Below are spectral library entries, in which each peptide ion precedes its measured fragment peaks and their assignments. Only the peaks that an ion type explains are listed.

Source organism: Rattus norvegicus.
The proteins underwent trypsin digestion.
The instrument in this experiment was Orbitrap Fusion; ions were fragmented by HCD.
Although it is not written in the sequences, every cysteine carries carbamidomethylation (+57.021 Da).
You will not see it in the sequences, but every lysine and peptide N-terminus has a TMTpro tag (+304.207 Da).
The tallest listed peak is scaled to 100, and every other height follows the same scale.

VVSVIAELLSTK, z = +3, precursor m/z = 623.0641
689.4516 ... 100 [b(4)+]
639.3996 ... 53 [y(3)+]
451.3199 ... 39 [y(1)+]
802.5357 ... 32 [b(5)+]
552.3674 ... 29 [y(2)+]
1002.6148 ... 26 [b(7)+]
590.3834 ... 24 [b(3)+]
201.0870 ... 21 [AE internal]
572.3728 ... 18 [b(3)-H2O+]
671.4412 ... 16 [b(4)-H2O+]
752.4840 ... 15 [y(4)+]
873.5726 ... 14 [b(6)+]
404.2830 ... 13 [b(1)+]
503.3513 ... 13 [b(2)+]
314.1711 ... 9 [IAE internal]
305.2144 ... 6 [cleaved tag]
185.1285 ... 6 [IA internal]
661.4566 ... 5 [a(4)+]
621.3896 ... 4 [y(3)-H2O+]
173.0921 ... 4 [AE-CO internal]
157.1335 ... 4 [IA-CO internal]
376.2881 ... 3 [a(1)+]
534.3572 ... 3 [y(2)-H2O+]
215.1391 ... 3 [EL-CO internal]
199.1805 ... 3 [LL-CO internal]
201.1234 ... 3 [LS internal]
865.5681 ... 2 [y(5)+]
734.4713 ... 2 [y(4)-H2O+]
774.5417 ... 1 [a(5)+]
227.1753 ... 1 [LL internal]
974.6210 ... 1 [a(7)+]
1116.7039 ... 1 [b(8)+ M+1]
243.1339 ... 1 [EL internal]
173.1284 ... 1 [LS-CO internal]
1115.6996 ... 1 [b(8)+]
Probability correct: 0.99

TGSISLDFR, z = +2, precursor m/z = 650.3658
322.1875 ... 100 [y(2)+]
175.1191 ... 18 [y(1)+]
305.2146 ... 10 [cleaved tag]
305.1610 ... 10 [y(2)-NH3+]
978.5426 ... 9 [b(7)+]
120.0809 ... 8 [immonium F]
550.3160 ... 7 [b(3)+]
406.2622 ... 5 [b(1)+]
663.3995 ... 5 [b(4)+]
158.0925 ... 5 [y(1)-NH3+]
750.4310 ... 4 [b(5)+]
201.1234 ... 3 [SI internal]
420.1879 ... 2 [y(3)-NH3+]
635.4049 ... 2 [a(4)+]
732.4203 ... 2 [b(5)-H2O+]
894.4688 ... 2 [y(8)+]
378.2672 ... 2 [a(1)+]
173.1285 ... 2 [SI-CO internal]
637.3301 ... 2 [y(5)+]
463.2830 ... 2 [b(2)+]
437.2144 ... 1 [y(3)+]
532.3054 ... 1 [b(3)-H2O+]
Probability correct: 0.99

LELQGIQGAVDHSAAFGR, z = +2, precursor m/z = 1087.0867
745.3740 ... 100 [y(7)+]
547.3412 ... 51 [b(2)+]
418.2988 ... 45 [b(1)+]
305.2144 ... 41 [cleaved tag]
390.3036 ... 22 [a(1)+]
845.5040 ... 21 [b(5)+]
175.1189 ... 18 [y(1)+]
788.4832 ... 18 [b(4)+]
660.4260 ... 17 [b(3)+]
1385.6887 ... 16 [y(14)+]
958.5900 ... 13 [b(6)+]
519.3452 ... 13 [a(2)+]
1215.5857 ... 11 [y(12)+]
1428.7938 ... 9 [b(11)+]
608.3138 ... 8 [y(6)+]
Probability correct: 0.99